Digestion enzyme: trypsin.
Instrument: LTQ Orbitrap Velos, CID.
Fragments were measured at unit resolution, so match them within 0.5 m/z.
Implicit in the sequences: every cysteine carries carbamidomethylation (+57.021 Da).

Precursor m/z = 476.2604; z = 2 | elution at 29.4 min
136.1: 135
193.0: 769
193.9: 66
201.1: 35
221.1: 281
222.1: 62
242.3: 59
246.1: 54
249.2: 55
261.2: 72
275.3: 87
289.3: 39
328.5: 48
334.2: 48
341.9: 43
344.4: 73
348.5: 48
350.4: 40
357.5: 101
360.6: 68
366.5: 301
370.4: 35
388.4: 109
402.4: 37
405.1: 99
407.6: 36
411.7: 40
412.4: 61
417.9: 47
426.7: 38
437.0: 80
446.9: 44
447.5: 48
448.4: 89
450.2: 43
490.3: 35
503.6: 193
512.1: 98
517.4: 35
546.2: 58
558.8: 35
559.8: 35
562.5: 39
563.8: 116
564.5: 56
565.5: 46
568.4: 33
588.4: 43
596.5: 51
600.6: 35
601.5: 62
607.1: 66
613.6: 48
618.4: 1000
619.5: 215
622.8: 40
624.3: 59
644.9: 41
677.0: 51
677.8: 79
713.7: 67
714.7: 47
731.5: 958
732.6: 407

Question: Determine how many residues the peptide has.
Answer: Peptide length = 8 residues.

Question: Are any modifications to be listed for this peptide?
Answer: No modification to report.

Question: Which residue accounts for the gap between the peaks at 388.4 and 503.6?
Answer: With a residue mass of 115.0, aspartate (D) matches the gap of 115.2.

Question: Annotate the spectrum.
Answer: [(275.3, "y2 +KK"), (388.4, "y3 +L"), (503.6, "y4 +D"), (618.4, "y5 +D"), (731.5, "y6 +I"), (366.5, "y6²⁺"), (221.1, "b2 +GY"), (334.2, "b3 +I"), (370.4, "y3-H2O"), (546.2, "b5-H2O"), (193.0, "a2"), (136.1, "imm Y"), (619.5, "y5 isotope"), (732.6, "y6 isotope")]

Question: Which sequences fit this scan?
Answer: GYIDDLKK
Posterior probability: 99%
Also possible: none close